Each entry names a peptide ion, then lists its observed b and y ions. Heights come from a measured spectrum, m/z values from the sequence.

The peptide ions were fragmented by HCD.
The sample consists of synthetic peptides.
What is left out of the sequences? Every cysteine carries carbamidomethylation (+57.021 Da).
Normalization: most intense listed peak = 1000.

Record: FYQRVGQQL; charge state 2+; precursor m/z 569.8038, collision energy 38
132.102=200 <y1>
260.160=130 <y2>
311.139=140 <b2>
388.219=10 <y3>
439.198=70 <b3>
544.309=20 <y5>
595.299=560 <b4>
694.367=80 <b5>
700.410=340 <y6>
751.389=260 <b6>
828.469=1000 <y7>
879.447=550 <b7>
991.532=370 <y8>
1007.506=80 <b8>

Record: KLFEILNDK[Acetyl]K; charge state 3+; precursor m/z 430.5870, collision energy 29
147.113=190 <y1>
242.186=60 <b2>
317.218=550 <y2>
330.190=60 <y5 2+>
389.255=60 <b3>
432.245=240 <y3>
518.297=440 <b4>
546.288=1000 <y4>
631.381=710 <b5>
659.372=290 <y5>
744.465=60 <b6>

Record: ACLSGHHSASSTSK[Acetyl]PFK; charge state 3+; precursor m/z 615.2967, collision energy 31
147.113=40 <y1>
232.075=570 <b2>
345.159=40 <b3>
391.234=450 <y3>
609.809=60 <y11 2+>
678.339=170 <y12 2+>
706.849=60 <y13 2+>
749.419=70 <y6>
750.365=680 <y14 2+>
806.908=1000 <y15 2+>
836.451=200 <y7>
886.923=140 <y16 2+>
923.483=210 <y8>
994.520=70 <y9>
1081.552=340 <y10>
1218.611=250 <y11>

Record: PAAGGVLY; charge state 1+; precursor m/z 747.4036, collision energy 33
169.097=260 <b2>
182.081=30 <y1>
240.134=390 <b3>
295.165=140 <y2>
297.156=180 <b4>
354.177=790 <b5>
453.246=1000 <b6>
566.330=300 <b7>
579.314=20 <y6>

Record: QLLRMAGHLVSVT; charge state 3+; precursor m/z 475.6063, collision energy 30
110.071=160 <Imm-H>
120.066=800 <y1>
219.134=70 <y2>
242.150=50 <b2>
454.250=1000 <b8 2+>
510.792=610 <b9 2+>
560.326=230 <b10 2+>
592.334=20 <y11 2+>
603.842=250 <b11 2+>
653.377=20 <b12 2+>
713.413=40 <b6>
770.434=130 <b7>
907.493=150 <b8>

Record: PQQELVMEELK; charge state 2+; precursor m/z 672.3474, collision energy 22
147.113=130 <y1>
226.119=770 <b2>
260.197=170 <y2>
354.177=230 <b3>
389.239=80 <y3>
483.220=180 <b4>
518.282=100 <y4>
559.792=20 <y9 2+>
596.304=130 <b5>
623.821=210 <y10 2+>
649.323=290 <y5>
695.372=200 <b6>
748.391=270 <y6>
826.413=60 <b7>
861.475=190 <y7>
955.455=60 <b8>
990.518=300 <y8>
1084.498=180 <b9>
1118.576=1000 <y9>
1197.582=90 <b10>
1246.635=80 <y10>

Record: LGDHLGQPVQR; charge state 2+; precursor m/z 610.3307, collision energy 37
175.119=130 <y1>
303.178=40 <y2>
402.246=10 <y3>
423.199=250 <b4>
467.764=100 <y8 2+>
499.299=310 <y4>
525.278=10 <y9 2+>
536.283=110 <b5>
553.789=40 <y10 2+>
593.304=30 <b6>
627.357=70 <y5>
684.379=1000 <y6>
721.363=80 <b7>
797.463=520 <y7>
917.484=20 <b9>
934.522=50 <y8>
1106.570=20 <y10>

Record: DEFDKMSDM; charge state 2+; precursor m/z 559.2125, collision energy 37
150.058=830 <y1>
245.077=1000 <b2>
265.085=350 <y2>
352.117=90 <y3>
392.145=60 <b3>
483.158=70 <y4>
507.172=60 <b4>
611.253=320 <y5>
726.280=350 <y6>
766.308=110 <b6>
853.340=50 <b7>
873.348=300 <y7>
968.367=80 <b8>

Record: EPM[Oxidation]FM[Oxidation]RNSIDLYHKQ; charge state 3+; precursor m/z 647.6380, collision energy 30
147.076=530 <y1>
206.619=20 <y3 2+>
227.103=150 <b2>
275.171=370 <y2>
288.150=50 <y4 2+>
344.692=120 <y5 2+>
402.206=170 <y6 2+>
412.230=430 <y3>
458.748=70 <y7 2+>
502.264=80 <y8 2+>
575.294=330 <y4>
637.336=230 <y10 2+>
688.378=270 <y5>
710.854=250 <y11 2+>
784.388=240 <y12 2+>
803.405=1000 <y6>
857.906=110 <y13 2+>
897.919=30 <b14 2+>
916.489=170 <y7>
1003.521=50 <y8>

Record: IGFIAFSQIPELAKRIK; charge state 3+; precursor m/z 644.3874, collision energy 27
147.113=58 <y1>
171.113=128 <b2>
260.197=12 <y2>
318.181=326 <b3>
431.265=70 <b4>
477.808=81 <y8 2+>
502.302=70 <b5>
534.350=35 <y9 2+>
598.380=93 <y10 2+>
641.896=384 <y11 2+>
649.371=35 <b6>
715.430=604 <y12 2+>
750.948=1000 <y13 2+>
807.490=407 <y14 2+>
881.025=140 <y15 2+>
909.535=395 <y16 2+>
954.609=116 <y8>
977.545=12 <b9>
1067.693=12 <y9>

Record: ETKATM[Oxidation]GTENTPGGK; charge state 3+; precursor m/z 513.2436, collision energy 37
131.081=50 <y3 2+>
147.113=110 <y1>
179.608=20 <y4 2+>
204.134=120 <y2>
231.098=20 <b2>
261.156=190 <y3>
358.208=1000 <y4>
430.230=70 <b4>
459.256=150 <y5>
573.299=220 <y6>
702.342=220 <y7>
803.389=40 <y8>
860.411=80 <y9>

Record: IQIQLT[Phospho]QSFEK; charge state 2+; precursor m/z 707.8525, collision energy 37
147.113=170 <y1>
242.150=1000 <b2>
276.155=100 <y2>
355.234=120 <b3>
423.224=120 <y3>
483.293=60 <b4>
510.256=200 <y4>
638.314=150 <y5>
819.328=30 <y6>
1173.555=50 <y9>

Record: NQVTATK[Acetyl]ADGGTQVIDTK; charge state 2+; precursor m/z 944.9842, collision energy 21
147.113=70 <y1>
243.109=720 <b2>
248.160=320 <y2>
342.177=620 <b3>
363.187=700 <y3>
443.225=330 <b4>
476.271=610 <y4>
514.262=100 <b5>
575.340=270 <y5>
615.310=230 <b6>
703.398=80 <y6>
785.415=300 <b7>
804.446=80 <y7>
823.933=360 <y16 2+>
856.452=240 <b8>
861.468=110 <y8>
918.489=400 <y9>
971.479=260 <b9>
1033.516=770 <y10>
1104.553=1000 <y11>
1274.659=550 <y12>
1375.706=720 <y13>
1413.697=300 <b14>
1446.743=410 <y14>
1526.781=350 <b15>
1547.791=740 <y15>
1641.808=220 <b16>
1646.859=120 <y16>